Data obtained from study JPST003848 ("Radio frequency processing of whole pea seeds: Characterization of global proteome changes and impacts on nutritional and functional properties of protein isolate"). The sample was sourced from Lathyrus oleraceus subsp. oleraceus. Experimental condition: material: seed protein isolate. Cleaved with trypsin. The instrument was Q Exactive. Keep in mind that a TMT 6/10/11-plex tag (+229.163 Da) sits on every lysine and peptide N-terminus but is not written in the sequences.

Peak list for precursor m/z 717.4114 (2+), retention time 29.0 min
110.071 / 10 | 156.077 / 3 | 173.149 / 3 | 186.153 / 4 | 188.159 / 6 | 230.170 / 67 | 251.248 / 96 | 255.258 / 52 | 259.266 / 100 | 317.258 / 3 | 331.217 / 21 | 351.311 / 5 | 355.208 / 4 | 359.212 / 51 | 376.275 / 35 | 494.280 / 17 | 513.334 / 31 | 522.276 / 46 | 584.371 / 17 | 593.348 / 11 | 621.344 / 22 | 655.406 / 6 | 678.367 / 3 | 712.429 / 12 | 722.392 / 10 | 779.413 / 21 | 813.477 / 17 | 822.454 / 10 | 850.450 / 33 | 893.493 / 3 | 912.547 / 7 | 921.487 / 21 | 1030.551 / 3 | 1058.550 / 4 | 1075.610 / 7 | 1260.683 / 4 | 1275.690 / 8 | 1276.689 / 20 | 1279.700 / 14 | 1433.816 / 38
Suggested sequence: EYVTGAAHK
Chance of being right: 0.99
PTMs: only the fixed ones | Formula: C59[13C]8H106N14[15N]2O18 | Calculated monoisotopic mass: 1432.8080 Da | Backbone bonds with an ion: 8 of 8 | Protein: Uncharacterized protein (KIW84_040763, A0A9D5AKI1) | Taxon: Pisum sativum
Fragment annotation: 110.071 [immonium H], 230.170 [intact tag], 331.217 [a1], 359.212 [b1], 376.275 [y1], 494.280 [a2], 513.334 [y2], 522.276 [b2], 584.371 [y3], 593.348 [a3], 621.344 [b3], 655.406 [y4], 712.429 [y5], 722.392 [b4], 779.413 [b5], 813.477 [y6], 822.454 [a6], 850.450 [b6], 893.493 [a7], 912.547 [y7], 921.487 [b7], 1030.551 [a8], 1058.550 [b8], 1075.610 [y8], 1433.816 [precursor]